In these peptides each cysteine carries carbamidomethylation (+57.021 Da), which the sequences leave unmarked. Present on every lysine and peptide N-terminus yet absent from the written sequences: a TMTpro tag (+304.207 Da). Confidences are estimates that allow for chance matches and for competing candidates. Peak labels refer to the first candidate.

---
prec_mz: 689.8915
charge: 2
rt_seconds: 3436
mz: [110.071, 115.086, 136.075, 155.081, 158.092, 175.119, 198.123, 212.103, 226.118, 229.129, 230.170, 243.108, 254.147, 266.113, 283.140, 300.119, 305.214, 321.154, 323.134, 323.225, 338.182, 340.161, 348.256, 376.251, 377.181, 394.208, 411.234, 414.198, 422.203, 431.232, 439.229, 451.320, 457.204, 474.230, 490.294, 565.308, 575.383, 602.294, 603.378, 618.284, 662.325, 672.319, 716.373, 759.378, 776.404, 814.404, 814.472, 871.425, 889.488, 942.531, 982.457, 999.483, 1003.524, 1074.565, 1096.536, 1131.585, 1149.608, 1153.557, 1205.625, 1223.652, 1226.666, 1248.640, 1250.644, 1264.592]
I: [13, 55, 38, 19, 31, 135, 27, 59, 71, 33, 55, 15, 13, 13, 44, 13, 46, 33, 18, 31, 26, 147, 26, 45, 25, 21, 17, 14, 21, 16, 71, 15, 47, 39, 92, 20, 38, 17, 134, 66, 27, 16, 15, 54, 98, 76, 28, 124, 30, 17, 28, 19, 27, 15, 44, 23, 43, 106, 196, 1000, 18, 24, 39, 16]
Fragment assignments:
| m/z | ion |
|---|---|
| 175.119 | y1+ +R |
| 338.182 | y2+ +Y |
| 565.308 | y4+ +QV |
| 776.404 | y6+ +PN |
| 889.488 | y7+ +L |
| 1003.524 | y8+ +N |
| 376.251 | b1+ +A |
| 490.294 | b2+ +N |
| 603.378 | b3+ +L |
| 814.472 | b5+ +PN |
| 942.531 | b6+ +Q |
| 158.092 | y1-NH3+ |
| 321.154 | y2-NH3+ |
| 662.325 | y5-NH3+ |
| 759.378 | y6-NH3+ |
| 348.256 | a1+ |
| 575.383 | a3+ |
| 340.161 | internal PNQ |
| 439.229 | internal NLPN |
| 602.294 | internal PNQVY |
| 136.075 | imm(Y) |
| 305.214 | intact tag |
Proposed peptide: ANLPNQVYR, 99%
PTMs: only the fixed ones
Formula: C55[13C]7H100N16[15N]2O17
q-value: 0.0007
From protein: Septin-7 (Septin7, O55131)
Protein positions: 33-41
Species: Mus musculus
Cleavage: one end was not made by the enzyme
Order not fixed by the main ion series: P4-N5

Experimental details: Sample from Mus musculus. Recorded for this sample: material: chondrocytes; extract: total protein (unenriched); fraction: 03. The protease used was trypsin. The measurements were made on Orbitrap Fusion Lumos.